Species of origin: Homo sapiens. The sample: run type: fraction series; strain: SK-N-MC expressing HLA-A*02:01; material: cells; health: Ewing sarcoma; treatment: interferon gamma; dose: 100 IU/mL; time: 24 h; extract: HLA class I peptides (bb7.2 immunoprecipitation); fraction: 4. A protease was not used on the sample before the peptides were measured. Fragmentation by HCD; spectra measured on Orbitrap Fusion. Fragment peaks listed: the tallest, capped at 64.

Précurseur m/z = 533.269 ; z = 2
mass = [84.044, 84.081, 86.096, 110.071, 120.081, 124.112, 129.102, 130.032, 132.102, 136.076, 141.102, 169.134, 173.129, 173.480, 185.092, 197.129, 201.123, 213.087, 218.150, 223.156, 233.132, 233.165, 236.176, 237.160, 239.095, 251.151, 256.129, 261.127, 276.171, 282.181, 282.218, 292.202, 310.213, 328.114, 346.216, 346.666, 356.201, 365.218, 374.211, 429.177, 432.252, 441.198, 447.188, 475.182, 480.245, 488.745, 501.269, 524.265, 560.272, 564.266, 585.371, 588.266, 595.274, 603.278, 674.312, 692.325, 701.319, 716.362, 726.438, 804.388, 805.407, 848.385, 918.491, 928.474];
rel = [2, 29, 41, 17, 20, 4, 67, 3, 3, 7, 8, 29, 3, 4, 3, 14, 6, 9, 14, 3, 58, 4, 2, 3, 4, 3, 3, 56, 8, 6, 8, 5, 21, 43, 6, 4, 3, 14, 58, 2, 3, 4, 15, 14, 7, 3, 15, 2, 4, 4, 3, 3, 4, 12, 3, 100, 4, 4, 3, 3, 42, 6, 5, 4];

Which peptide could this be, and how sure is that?
M(ox)LLPDDFKA
Assignment confidence: confident, 99%

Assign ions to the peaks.
84.081: K-NH3 immonium | 86.096: L/I immonium | 120.081: F immonium | 185.092: internal PD-CO | 197.129: b2-CH4SO | 201.123: y2-NH3 | 213.087: internal PD | 218.150: y2 | 233.132: a2 | 261.127: b2 | 276.171: internal FK | 310.213: b3-CH4SO | 328.114: internal PDD | 346.216: a3 | 346.666: y6^2+ | 356.201: b3-H2O | 365.218: y3 | 374.211: b3 | 441.198: internal LPDD | 475.182: internal PDDF | 480.245: y4 | 488.745: b8^2+ | 501.269: parent-CH4SO^2+ | 524.265: parent-H2O^2+ | 595.274: y5 | 603.278: internal PDDFK | 674.312: y6-H2O | 692.325: y6 | 701.319: b6 | 805.407: y7 | 848.385: b7 | 918.491: y8

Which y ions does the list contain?
y2, y3, y4, y5, y6, y7 and y8.

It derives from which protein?
Phosphatidylinositol 5-phosphate 4-kinase type-2 gamma (PIP4K2C, Q8TBX8), residues 70 to 78.

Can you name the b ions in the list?
b2, b3, b6, b7 and b8.